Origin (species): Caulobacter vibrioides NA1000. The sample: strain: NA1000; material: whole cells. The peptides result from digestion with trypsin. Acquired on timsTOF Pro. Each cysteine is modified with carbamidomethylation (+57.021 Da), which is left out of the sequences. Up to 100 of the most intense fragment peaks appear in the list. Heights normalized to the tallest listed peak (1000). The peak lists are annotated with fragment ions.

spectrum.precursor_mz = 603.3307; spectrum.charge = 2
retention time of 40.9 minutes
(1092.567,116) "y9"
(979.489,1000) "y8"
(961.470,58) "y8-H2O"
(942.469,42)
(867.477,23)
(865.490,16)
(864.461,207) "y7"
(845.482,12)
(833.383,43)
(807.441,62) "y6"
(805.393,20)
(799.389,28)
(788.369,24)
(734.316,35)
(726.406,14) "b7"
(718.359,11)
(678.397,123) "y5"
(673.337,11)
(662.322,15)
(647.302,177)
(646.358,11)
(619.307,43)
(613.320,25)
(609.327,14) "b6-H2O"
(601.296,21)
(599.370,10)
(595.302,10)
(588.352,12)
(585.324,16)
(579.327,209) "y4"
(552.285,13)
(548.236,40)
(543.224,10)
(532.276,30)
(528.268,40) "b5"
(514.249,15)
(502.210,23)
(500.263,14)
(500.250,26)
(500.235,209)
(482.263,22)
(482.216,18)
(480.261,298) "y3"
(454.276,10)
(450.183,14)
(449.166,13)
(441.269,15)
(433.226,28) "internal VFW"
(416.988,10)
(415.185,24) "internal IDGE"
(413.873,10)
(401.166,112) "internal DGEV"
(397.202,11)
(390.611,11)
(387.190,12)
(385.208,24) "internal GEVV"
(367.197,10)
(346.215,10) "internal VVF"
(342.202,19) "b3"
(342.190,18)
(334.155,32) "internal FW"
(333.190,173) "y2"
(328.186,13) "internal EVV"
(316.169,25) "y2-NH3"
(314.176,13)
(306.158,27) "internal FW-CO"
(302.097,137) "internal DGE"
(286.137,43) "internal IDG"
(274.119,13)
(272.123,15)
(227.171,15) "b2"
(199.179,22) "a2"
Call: LIDGEVVFWK
Conf.: high, 99%
PTMs: none
Molecular formula: C59H88N12O15
Theoretical neutral mass: 1204.6492 Da
Bond coverage: 8 of 9
From protein: DUF2849 domain-containing protein (CCNA_01176, A0A0H3C8U1)
Protein positions: 9-18
Neutral mass: 1204.647 Da
Residues the ladder does not order: W9-K10